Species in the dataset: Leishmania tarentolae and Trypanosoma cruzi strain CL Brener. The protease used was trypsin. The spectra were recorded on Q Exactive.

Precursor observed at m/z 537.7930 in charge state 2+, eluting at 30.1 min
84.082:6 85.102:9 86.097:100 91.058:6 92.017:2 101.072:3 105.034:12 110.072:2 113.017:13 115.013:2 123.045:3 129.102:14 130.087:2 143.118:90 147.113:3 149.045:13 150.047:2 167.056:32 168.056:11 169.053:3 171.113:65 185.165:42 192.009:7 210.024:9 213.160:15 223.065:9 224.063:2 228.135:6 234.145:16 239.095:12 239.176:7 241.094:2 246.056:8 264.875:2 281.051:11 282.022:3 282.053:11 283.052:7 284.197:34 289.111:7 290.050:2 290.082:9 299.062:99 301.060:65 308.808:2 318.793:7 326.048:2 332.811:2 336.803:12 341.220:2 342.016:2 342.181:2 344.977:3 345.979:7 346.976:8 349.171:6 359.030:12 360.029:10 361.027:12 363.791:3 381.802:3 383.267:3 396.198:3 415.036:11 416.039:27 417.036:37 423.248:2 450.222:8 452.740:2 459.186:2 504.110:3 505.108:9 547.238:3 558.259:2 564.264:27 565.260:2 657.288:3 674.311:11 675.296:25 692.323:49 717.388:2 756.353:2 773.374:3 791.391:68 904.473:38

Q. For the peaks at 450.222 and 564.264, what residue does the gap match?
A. Observed 114.042, residue mass 114.043, matched to asparagine (N).

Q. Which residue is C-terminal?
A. Residue: lysine (K).

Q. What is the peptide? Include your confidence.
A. AVIVQNTDSK
Chance of being right: 99%

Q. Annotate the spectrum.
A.
y1 +K 147.113
y2 +S 234.145
y3 +D 349.171
y4 +T 450.222
y5 +N 564.264
y6 +Q 692.323
y7 +V 791.391
y7 2+ 396.198
y8 +I 904.473
y8 2+ 452.740
b2 +AV 171.113
b3 +I 284.197
b4 +V 383.267
y1-H2O 129.102
y1-NH3 130.087
y5-NH3 547.238
y6-H2O 674.311
y6-NH3 675.296
y7-H2O 773.374
a2 143.118
int VI-CO 185.165
int VI 213.160
int VQ 228.135
int IVQ 341.220
int QNTD 459.186
immonium K-NH3 84.082
immonium L/I 86.097
immonium Q 101.072

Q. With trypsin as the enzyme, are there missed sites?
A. None present.

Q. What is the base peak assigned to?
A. m/z 86.097: immonium L/I, the immonium ion of leucine or isoleucine.

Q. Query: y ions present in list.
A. y1, y2, y3, y4, y5, y6, y7 and y8.